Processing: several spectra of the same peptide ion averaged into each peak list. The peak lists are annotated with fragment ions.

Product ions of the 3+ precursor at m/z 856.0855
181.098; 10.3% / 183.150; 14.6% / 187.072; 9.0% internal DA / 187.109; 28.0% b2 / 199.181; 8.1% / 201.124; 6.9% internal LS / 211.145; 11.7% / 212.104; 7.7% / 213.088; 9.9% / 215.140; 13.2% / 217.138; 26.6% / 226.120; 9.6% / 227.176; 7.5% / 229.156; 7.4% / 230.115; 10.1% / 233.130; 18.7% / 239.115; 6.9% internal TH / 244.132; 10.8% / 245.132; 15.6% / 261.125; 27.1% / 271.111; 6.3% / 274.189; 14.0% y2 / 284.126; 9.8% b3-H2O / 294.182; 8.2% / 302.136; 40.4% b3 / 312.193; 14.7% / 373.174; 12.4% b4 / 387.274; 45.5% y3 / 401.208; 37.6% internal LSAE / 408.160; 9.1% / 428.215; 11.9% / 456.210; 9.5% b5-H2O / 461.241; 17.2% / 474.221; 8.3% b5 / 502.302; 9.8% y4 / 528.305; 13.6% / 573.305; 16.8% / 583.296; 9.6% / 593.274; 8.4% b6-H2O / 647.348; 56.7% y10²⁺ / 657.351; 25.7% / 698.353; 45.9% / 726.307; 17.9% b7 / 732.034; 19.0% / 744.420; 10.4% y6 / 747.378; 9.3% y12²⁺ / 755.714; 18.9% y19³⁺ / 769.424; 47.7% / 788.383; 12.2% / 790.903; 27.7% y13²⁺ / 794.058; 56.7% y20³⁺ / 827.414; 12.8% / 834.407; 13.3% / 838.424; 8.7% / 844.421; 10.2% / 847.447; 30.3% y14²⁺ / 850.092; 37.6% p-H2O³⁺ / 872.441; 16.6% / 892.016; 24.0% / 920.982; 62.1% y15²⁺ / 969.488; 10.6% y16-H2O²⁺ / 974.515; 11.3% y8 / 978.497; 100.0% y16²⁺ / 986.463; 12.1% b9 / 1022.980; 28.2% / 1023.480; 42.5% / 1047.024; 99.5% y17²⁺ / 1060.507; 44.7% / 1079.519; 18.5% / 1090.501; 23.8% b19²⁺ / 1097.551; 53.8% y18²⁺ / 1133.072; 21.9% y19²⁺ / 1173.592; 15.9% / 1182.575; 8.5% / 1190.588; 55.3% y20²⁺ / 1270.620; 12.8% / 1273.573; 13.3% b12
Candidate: SVDATHDFLSAEYRTELEDLVR, probability 0.99
Modifications: none; Calculated monoisotopic mass: 2565.2347 Da; Protein: Peptidyl-lysine N-acetyltransferase YjaB (yjaB, P09163); Residues the ladder does not order: S1-V2, A11-E12, Y13-R14, T15-E16, L17-E18, V21-R22

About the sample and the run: Sample: Escherichia coli. Fragmented by HCD.